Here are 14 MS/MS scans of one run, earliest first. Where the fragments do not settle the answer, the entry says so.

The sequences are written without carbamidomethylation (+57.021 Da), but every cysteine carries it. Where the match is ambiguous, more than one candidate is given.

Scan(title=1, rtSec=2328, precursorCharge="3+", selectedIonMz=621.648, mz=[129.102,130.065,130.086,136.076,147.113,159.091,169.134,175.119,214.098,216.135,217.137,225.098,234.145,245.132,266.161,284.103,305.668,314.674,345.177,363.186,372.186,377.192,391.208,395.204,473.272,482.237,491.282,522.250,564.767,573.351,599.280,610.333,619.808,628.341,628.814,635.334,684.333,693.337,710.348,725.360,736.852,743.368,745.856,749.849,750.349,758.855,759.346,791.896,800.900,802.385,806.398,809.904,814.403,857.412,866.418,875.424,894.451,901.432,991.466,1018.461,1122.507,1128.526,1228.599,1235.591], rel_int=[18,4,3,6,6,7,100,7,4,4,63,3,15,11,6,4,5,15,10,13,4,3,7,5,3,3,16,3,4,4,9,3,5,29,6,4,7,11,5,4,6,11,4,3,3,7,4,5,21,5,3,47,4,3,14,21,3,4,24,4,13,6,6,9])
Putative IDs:
#1 LMSFRPIKM[+31.9898]DAQEHK 0.40
Explained peaks:
217.137 a2+
809.904 y13++
875.424 y14++
800.900 y13-H2O++
129.102 y1-H2O+
866.418 y14-H2O++
245.132 b2+
391.208 int. SFR
266.161 y2-H2O+
147.113 y1+
1228.599 y10+
395.204 y3-H2O+
1018.461 y8+
635.334 b5+
522.250 int. MSFR
130.086 y1-NH3+

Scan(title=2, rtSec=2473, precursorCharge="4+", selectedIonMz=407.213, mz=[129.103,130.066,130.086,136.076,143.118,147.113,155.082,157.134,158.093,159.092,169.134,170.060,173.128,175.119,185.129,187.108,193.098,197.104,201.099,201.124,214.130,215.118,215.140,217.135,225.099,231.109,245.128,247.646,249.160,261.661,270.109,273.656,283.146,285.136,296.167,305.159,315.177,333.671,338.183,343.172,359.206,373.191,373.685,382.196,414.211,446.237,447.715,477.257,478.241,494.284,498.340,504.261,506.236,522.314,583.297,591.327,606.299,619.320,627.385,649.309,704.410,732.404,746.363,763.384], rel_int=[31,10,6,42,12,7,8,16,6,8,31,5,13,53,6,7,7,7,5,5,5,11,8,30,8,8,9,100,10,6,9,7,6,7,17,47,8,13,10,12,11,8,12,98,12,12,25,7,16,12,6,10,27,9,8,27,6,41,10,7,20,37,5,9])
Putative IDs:
#1 GRQ[+0.9840]YLLMPGDYRR 0.99
Modified residues: deamidation on Q3
Explained peaks:
247.646 y3++
382.196 y6++
175.119 y1+
305.159 y4++
136.076 immonium Y
619.320 b5+
732.404 b6+
591.327 a5+
506.236 b4+
447.715 y7++
704.410 a6+
478.241 a4+
333.671 y5++
494.284 y3+
373.685 y6-NH3++
343.172 b3+
504.261 y8++
763.384 y6+
270.109 int. PGD
315.177 a3+
373.191 y6-H2O++
155.082 int. PG
649.309 y5-NH3+
197.104 b2-NH3+
477.257 y3-NH3+
158.093 y1-NH3+
746.363 y6-NH3+
214.130 b2+

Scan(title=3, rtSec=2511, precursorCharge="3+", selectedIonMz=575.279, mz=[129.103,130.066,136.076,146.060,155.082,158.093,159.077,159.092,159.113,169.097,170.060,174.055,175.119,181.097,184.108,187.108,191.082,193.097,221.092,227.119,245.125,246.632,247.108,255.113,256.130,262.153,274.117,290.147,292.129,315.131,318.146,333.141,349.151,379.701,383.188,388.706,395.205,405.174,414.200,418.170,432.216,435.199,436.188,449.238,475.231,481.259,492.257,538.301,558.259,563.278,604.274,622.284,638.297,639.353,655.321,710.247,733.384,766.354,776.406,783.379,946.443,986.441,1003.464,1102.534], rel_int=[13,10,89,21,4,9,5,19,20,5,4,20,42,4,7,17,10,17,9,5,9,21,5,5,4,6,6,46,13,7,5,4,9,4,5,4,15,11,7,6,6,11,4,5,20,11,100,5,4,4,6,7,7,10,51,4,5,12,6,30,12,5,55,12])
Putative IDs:
#1 VSSGTW[+3.9949]VGYQYPGYR 0.90
Modified residues: oxidation to kynurenine on W6
Explained peaks:
492.257 y4+
136.076 immonium Y
1003.464 y8+
655.321 y5+
175.119 y1+
783.379 y6+
246.632 y4++
475.231 y4-NH3+
159.113 a2+
159.092 immonium W
193.097 int. GY-CO
187.108 b2+
395.205 y3+
292.129 int. TW[+3.9949]
766.354 y6-NH3+
1102.534 y9+
946.443 y7+
349.151 int. GTW[+3.9949]
221.092 int. GY
158.093 y1-NH3+
622.284 b6+
414.200 b5-H2O+
638.297 y5-NH3+
604.274 b6-H2O+
274.117 int. TW[+3.9949]-H2O
159.077 int. GT
169.097 b2-H2O+
986.441 y8-NH3+
318.146 int. YPG
155.082 int. PG
333.141 int. SSGT
256.130 b3-H2O+

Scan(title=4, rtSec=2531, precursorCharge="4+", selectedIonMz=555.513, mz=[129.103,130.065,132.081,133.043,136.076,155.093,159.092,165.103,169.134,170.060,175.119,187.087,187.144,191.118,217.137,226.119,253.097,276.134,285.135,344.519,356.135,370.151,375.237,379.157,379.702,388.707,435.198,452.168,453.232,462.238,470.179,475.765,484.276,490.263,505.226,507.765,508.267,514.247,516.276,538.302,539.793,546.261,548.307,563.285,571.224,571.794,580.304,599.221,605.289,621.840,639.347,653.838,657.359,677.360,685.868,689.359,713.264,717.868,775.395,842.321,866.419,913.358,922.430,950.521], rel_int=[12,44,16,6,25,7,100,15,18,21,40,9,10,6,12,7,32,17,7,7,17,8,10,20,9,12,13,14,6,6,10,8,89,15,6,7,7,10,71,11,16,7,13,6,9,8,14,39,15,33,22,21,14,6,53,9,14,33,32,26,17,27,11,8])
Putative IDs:
#1 HW[+31.9898]NEWGAFQPQM[+15.9949]QSLRR 0.80
#2 HW[+31.9898]NEWGAFQP[+15.9949]QMQSLRR 0.05
Explained peaks for the first candidate:
159.092 immonium W
484.276 y8-CH4SO++
516.276 y8++
685.868 y12-CH4SO++
175.119 y1+
599.221 b4+
621.840 y10-CH4SO++
717.868 y12++
913.358 b7+
842.321 b6+
653.838 y10++
866.419 y14-H2O++
356.135 b2+
276.134 int. GAF
452.168 b3-H2O+
657.359 y11-CH4SO++
580.304 y9++
548.307 y9-CH4SO++
470.179 b3+
689.359 y11++
571.224 a4+
571.794 y9-NH3++
344.519 y8+++
508.267 y8-NH3++ isotope
507.765 y8-NH3++

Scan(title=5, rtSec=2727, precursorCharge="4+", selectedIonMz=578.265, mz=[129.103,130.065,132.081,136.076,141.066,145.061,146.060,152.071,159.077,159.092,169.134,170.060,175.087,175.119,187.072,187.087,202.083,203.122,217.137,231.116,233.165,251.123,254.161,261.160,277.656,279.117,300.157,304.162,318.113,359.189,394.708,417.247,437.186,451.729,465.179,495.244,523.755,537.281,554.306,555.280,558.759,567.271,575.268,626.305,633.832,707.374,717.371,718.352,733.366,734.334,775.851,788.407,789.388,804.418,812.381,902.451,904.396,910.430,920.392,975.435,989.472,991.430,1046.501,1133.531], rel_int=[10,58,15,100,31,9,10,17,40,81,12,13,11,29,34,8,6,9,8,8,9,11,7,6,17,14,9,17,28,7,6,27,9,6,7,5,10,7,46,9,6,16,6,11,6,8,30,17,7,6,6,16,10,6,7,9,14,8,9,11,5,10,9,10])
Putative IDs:
#1 GEYPRWDAW[+15.9949]SGSNAYHIER 0.35
#2 GEYPRW[+15.9949]DAWSGSNAYHIER 0.20
#3 GEYP[+15.9949]RWDAWSGSNAYHIER 0.15
Explained peaks for the first candidate:
136.076 immonium Y
159.092 immonium W
554.306 y4+
159.077 a2+
187.072 b2+
717.371 y5+
175.119 y1+
417.247 y3+
304.162 y2+
277.656 y4++
567.271 y10++
788.407 y6+
904.396 b7+
975.435 b8+
626.305 int. PRWDA
1133.531 y10+
523.755 y9++
145.061 int. SG
902.451 y7+
1046.501 y9+
537.281 y4-NH3+
359.189 y5++
254.161 int. PR
558.759 y10-NH3++
451.729 y7++
202.083 int. SN
394.708 y6++
495.244 y8++
989.472 y8+

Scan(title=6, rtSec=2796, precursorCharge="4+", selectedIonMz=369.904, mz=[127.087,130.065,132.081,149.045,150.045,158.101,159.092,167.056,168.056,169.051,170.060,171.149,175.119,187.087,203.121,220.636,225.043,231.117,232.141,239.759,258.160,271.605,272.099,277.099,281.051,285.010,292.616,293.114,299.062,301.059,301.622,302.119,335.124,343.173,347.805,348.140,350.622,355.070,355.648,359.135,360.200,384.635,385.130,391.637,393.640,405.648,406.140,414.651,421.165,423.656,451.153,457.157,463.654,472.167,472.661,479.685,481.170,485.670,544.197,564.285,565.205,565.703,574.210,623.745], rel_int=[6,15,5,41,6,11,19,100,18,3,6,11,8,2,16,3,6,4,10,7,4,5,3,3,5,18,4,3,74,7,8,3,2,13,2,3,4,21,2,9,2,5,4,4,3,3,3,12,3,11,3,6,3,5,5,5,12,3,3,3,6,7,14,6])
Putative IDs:
#1 MVVWDEDGFQGR with a calcium ion in place of two protons (+37.947 Da); the site is not settled 0.90
Explained peaks:
159.092 immonium W
203.121 a2+
574.210 y9++
343.173 y3-NH3+
414.651 y7-H2O++
481.170 y8++
423.656 y7++
232.141 y2+
359.135 y6++
175.119 y1+
565.703 y9-H2O++ isotope
565.205 y9-H2O++
623.745 y10++
472.661 y8-NH3++
472.167 y8-H2O++
231.117 b2+
350.622 y6-NH3++
564.285 y5+
360.200 y3+

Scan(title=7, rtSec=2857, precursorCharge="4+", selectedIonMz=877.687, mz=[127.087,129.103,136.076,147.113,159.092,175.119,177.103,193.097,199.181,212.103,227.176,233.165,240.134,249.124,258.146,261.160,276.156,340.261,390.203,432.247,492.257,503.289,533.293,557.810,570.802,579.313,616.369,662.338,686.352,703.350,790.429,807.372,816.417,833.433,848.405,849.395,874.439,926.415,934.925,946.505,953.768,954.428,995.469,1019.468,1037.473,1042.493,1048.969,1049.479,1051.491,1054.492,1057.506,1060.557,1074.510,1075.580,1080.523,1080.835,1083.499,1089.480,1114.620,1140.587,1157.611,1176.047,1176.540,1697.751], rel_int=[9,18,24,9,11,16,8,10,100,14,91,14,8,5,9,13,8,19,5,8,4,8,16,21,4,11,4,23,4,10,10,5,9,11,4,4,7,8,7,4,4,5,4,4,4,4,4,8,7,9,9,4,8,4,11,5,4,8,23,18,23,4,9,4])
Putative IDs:
#1 IIIFEQENFQGHSHELNGPCPNLK[+43.0058]ETGVEK 0.40
Explained peaks:
199.181 a2+
227.176 b2+
662.338 y6+
1157.611 y10+
340.261 b3+
129.103 y1-H2O+
1140.587 y10-NH3+
533.293 y5+
233.165 int. IF-CO
212.103 int. PN
261.160 int. IF
579.313 y10++
833.433 y7+
147.113 y1+
258.146 y2-H2O+
1176.540 b20++ isotope
816.417 y7-NH3+
432.247 y4+
503.289 int. IIFE
276.156 y2+
390.203 int. IFE
616.369 b5+
1176.047 b20++
946.505 y8+
1060.557 y9+
570.802 y10-NH3++

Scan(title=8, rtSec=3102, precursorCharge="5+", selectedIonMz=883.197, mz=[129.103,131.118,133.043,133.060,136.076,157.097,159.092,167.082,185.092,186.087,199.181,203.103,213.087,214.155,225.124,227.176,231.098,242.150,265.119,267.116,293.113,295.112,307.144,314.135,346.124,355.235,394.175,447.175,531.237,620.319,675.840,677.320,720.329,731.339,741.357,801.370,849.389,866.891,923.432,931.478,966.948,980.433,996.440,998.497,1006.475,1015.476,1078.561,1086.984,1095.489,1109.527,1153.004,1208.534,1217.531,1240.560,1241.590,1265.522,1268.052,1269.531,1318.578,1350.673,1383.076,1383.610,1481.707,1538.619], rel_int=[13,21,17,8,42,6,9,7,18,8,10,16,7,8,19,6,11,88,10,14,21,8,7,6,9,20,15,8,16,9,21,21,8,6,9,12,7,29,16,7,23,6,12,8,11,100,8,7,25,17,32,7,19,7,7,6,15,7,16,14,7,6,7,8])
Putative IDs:
#1 IQIFEKGDFSGQMYETTEDCPSIMEQFHMREIHSCK picked at isotope +3 0.99
Modified residues: only the fixed ones
Explained peaks:
1015.476 y16++
242.150 b2+
136.076 immonium Y
1153.004 y18++
866.891 y13++
1095.489 y17++
966.948 y15++
677.320 y16+++
293.113 int. YE
675.840 b12++
355.235 b3+
1217.531 y19++
225.124 b2-NH3+
185.092 int. PS
133.043 immonium C(cam)
531.237 y4+
1318.578 y21++
203.103 int. TT
923.432 y14++
1268.052 y20++
394.175 y3+
1350.673 b12+
267.116 int. MY-CO
129.103 y1-H2O+
801.370 y12++
1006.475 y16-H2O++
231.098 int. ET
265.119 int. YE-CO
346.124 int. TED
741.357 b13++
295.112 int. MY
1078.561 b9+
447.175 int. TTED
186.087 int. GQ
214.155 a2+
167.082 int. PS-H2O
307.144 y2+
213.087 int. ET-H2O
1086.984 y17-NH3++
1481.707 b13+
157.097 int. PS-CO

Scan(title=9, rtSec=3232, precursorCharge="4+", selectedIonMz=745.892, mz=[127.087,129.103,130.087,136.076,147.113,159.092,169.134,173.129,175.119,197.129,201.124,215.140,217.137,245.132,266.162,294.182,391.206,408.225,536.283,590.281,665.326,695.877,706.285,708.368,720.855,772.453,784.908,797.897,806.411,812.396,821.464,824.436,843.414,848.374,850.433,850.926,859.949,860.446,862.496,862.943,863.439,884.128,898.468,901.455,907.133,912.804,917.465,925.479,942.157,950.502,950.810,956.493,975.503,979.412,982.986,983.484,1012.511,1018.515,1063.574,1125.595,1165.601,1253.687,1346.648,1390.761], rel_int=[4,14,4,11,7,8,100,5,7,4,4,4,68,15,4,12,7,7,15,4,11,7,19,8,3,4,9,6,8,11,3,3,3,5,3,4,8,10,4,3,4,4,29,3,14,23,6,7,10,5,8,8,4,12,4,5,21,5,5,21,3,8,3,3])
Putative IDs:
#1 LMSFRPIK[+43.0058]MDAQEHKISLFEGANFK 0.85
Modified residues: carbamylation on K8
Explained peaks:
217.137 a2+
912.804 y23+++
1125.595 y10+
1012.511 y9+
536.283 y5+
245.132 b2+
129.103 y1-H2O+
294.182 y2+
812.396 y7+
665.326 y6+
860.446 y15++ isotope
859.949 y15++
956.493 y24+++
1253.687 y11+
391.206 int. SFR
695.877 y12++
147.113 y1+
408.225 y3+
925.479 y8+
917.465 y16++
173.129 int. IS-CO
983.484 y17++ isotope
130.087 y1-NH3+
201.124 int. IS
266.162 int. HK
982.986 y17++
824.436 y14++
1390.761 y12+

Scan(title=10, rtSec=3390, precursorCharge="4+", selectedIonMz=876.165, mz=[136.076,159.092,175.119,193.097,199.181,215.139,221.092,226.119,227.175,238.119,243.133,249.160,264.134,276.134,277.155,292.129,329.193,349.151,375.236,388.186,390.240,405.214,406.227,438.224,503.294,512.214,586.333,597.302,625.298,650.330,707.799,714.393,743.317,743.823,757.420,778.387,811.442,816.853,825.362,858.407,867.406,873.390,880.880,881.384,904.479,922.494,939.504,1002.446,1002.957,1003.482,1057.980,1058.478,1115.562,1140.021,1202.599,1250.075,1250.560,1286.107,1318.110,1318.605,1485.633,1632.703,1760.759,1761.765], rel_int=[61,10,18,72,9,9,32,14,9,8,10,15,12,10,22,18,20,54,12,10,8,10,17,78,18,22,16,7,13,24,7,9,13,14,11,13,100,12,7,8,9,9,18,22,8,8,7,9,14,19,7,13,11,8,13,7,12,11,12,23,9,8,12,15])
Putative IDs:
#1 GYQYLLEPGDFRHWNEW[+31.9898]GAFQPQM[+15.9949]QSLR 0.15
#2 GYQYLLEPGDFRHW[+31.9898]NEWGAFQPQM[+15.9949]QSLR 0.15
Explained peaks for the first candidate:
811.442 y7-CH4SO+
438.224 y7++
193.097 a2+
136.076 immonium Y
349.151 b3+
221.092 b2+
650.330 y5+
1318.605 y21++ isotope
277.155 int. YL
512.214 b4+
175.119 y1+
503.294 y4+
292.129 int. YQ
406.227 y7-CH4SO++
586.333 y5-CH4SO+
249.160 int. YL-CO
226.119 int. QP
625.298 b5+
778.387 y6+
1318.110 y21++
375.236 y3+
264.134 int. YQ-CO
1286.107 y21-CH4SO++
243.133 int. LE
405.214 int. QYL
159.092 immonium W
276.134 int. FQ
227.175 int. LL
215.139 int. LE-CO
199.181 int. LL-CO
714.393 y6-CH4SO+
858.407 y7-NH3+
390.240 int. YLL
939.504 y8-CH4SO+
597.302 a5+

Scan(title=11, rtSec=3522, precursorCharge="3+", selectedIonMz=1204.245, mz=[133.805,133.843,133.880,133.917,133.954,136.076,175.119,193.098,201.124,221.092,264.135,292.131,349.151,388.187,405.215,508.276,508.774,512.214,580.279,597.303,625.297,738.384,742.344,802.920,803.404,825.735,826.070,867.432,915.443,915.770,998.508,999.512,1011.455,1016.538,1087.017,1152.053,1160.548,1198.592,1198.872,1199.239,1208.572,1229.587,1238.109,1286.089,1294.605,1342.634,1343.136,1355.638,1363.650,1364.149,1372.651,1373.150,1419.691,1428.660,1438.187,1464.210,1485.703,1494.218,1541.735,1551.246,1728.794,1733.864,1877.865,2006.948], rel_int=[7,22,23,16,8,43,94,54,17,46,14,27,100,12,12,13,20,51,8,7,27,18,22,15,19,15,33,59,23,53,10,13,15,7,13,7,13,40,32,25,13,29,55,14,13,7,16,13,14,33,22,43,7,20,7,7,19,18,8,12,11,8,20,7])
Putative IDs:
#1 GYQYLLEPGDFRHWNEWGAFQPQMQ[+0.9840]SLRR 0.35
#2 GYQYLLEPGDFRHWNEWGAFQPQ[+0.9840]MQSLRR 0.30
#3 GYQYLLEPGDFRHWN[+0.9840]EWGAFQPQMQSLRR 0.15
#4 GYQYLLEPGDFRHWNEWGAFQ[+0.9840]PQMQSLRR 0.05
Explained peaks for the first candidate:
349.151 b3+
175.119 y1+
867.432 b7+
1238.109 y19++
193.098 a2+
512.214 b4+
221.092 b2+
136.076 immonium Y
1373.150 y22++ isotope
1364.149 y22-NH3++
1229.587 y19-NH3++
292.131 int. YQ
625.297 b5+
1372.651 y22++
508.774 y8++
1428.660 y23-NH3++
803.404 y13++
738.384 b6+
201.124 int. SL
1363.650 y22-H2O++
264.135 int. YQ-CO
1160.548 b19++
999.512 y8-NH3+
405.215 int. QYL
998.508 y8-H2O+
1541.735 y25-NH3++
597.303 a5+
1016.538 y8+

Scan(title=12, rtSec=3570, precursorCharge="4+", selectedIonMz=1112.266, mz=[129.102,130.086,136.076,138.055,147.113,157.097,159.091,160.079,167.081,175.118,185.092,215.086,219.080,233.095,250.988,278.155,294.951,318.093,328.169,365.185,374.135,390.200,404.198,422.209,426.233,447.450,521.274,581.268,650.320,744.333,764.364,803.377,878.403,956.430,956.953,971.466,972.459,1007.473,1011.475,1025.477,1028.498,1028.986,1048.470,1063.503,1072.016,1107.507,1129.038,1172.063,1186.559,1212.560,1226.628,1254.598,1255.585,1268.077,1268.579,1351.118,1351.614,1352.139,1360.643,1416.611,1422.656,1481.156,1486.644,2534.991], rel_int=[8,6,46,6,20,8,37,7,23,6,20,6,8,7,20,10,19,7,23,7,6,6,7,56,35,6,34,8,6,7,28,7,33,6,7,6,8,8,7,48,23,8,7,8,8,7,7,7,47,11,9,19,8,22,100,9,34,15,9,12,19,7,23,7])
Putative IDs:
#1 MTIFEKENFIGRQW[+31.9898]EISDDYPSLQAM[+15.9949]GWFNNEVGSMK 0.30
Explained peaks:
1268.579 y11+
422.209 y4+
1025.477 y9+
1186.559 b19++
136.076 immonium Y
159.091 immonium W
426.233 int. PSLQ
1351.614 b22-NH3++
521.274 y5+
878.403 y8+
764.364 y7+
328.169 b3-H2O+
167.081 int. PS-H2O
1486.644 y13+
1268.077 b20++
147.113 y1+
185.092 int. PS
1422.656 y13-CH4SO+
278.155 y2+
1351.118 b22-H2O++
157.097 int. VG
129.102 y1-H2O+
1007.473 y9-H2O+
219.080 int. AM[+15.9949]
1129.038 b18++
404.198 y4-H2O+
233.095 b2+
318.093 int. SDD
365.185 y3+
390.200 int. IFE
971.466 b15++
215.086 b2-H2O+
956.430 y17++
130.086 y1-NH3+
650.320 y6+

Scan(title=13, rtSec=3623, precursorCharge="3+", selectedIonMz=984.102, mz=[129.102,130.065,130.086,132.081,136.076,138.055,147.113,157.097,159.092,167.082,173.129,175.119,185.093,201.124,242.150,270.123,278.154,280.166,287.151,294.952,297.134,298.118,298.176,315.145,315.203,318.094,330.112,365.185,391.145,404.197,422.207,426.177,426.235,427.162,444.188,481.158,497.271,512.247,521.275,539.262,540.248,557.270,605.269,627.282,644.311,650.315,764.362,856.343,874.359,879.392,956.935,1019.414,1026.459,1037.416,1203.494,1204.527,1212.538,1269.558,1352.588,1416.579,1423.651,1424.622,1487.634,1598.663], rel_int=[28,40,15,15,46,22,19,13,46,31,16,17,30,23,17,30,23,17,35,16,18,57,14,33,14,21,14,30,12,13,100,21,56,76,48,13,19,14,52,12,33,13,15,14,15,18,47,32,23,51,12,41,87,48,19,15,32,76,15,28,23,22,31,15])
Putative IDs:
#1 QWEISDDYPSLQAM[+15.9949]GWFN[+0.9840]NEVGSMK picked at isotope +1 0.90
Modified residues: oxidation on M14 and deamidation on N18
Explained peaks:
422.207 y4+
1026.459 y9+
427.162 b3-NH3+
1269.558 y11+
298.118 b2-NH3+
426.235 int. PSLQ
521.275 y5+
879.392 y8+
444.188 b3+
1037.416 b8+
764.362 y7+
159.092 immonium W
136.076 immonium Y
1019.414 b8-H2O+
287.151 a2+
540.248 b4-NH3+
315.145 b2+
856.343 b7-H2O+
1212.538 y10+
1487.634 y13+
167.082 int. PS-H2O
365.185 y3+
185.093 int. PS
129.102 y1-H2O+
1416.579 y12+
874.359 b7+
201.124 int. IS
278.154 y2+
426.177 b3-H2O+
318.094 int. SDD
147.113 y1+
1203.494 b10-H2O+
497.271 int. PSLQA
297.134 b2-H2O+
650.315 y6+
280.166 int. PSL-H2O
242.150 int. LQ
173.129 int. IS-CO
644.311 b5+
1352.588 y12-CH4SO+
130.086 y1-NH3+
1598.663 y14-NH3+
298.176 int. PSL
627.282 b5-NH3+
404.197 y4-H2O+
157.097 int. VG
481.158 int. SDDY
557.270 b4+
539.262 b4-H2O+
391.145 int. M[+15.9949]GW
956.935 y17++

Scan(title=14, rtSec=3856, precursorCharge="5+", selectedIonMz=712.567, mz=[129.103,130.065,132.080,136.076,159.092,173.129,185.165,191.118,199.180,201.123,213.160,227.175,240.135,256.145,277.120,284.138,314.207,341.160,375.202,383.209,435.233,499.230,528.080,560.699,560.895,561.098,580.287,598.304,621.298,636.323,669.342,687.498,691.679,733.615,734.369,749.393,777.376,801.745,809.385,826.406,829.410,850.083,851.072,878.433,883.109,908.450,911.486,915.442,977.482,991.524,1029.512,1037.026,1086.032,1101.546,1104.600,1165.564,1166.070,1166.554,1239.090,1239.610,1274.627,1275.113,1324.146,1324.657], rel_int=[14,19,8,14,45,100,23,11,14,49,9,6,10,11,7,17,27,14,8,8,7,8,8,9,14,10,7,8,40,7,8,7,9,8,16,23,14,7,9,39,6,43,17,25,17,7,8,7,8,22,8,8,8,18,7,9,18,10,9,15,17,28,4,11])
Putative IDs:
#1 SIIVSAGPWVAFEQSNFRGEMFILEKGEYPR picked at isotope +1 0.80
#2 SIIVSAGPWVAFEQ[+0.9840]SNFRGEMFILEKGEYPR 0.05
Explained peaks for the first candidate:
173.129 a2+
201.123 b2+
159.092 immonium W
850.083 y21+++
621.298 y5+
826.406 y20+++
1275.113 b23-H2O++
314.207 b3+
878.433 y7+
749.393 y6+
185.165 int. IV-CO
991.524 y8+
1166.070 y19++ isotope
1274.627 y21++
883.109 y22+++
284.138 int. PW
734.369 y18+++
341.160 int. GPW
777.376 y19+++
199.180 int. II-CO
136.076 immonium Y
1324.657 y22++ isotope
256.145 int. PW-CO
213.160 int. IV
1239.090 y20++
691.679 y17+++
1165.564 y19++
977.482 y24+++
375.202 y6++
383.209 int. PWV
911.486 b9+
1037.026 y17++
435.233 y3+
277.120 int. FE
1104.600 y9+
227.175 int. II
1324.146 y22++

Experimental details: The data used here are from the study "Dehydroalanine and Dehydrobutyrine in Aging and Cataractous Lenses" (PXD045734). Biological source: Homo sapiens. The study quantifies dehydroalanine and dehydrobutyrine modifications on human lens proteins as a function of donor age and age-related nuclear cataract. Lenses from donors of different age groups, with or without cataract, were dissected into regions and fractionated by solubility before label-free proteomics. Sample details: material: lens fiber cells; extract: urea-soluble fraction; lens region: inner nucleus. Proteins were subjected to digestion with trypsin. Data were collected with HCD fragmentation on Q Exactive.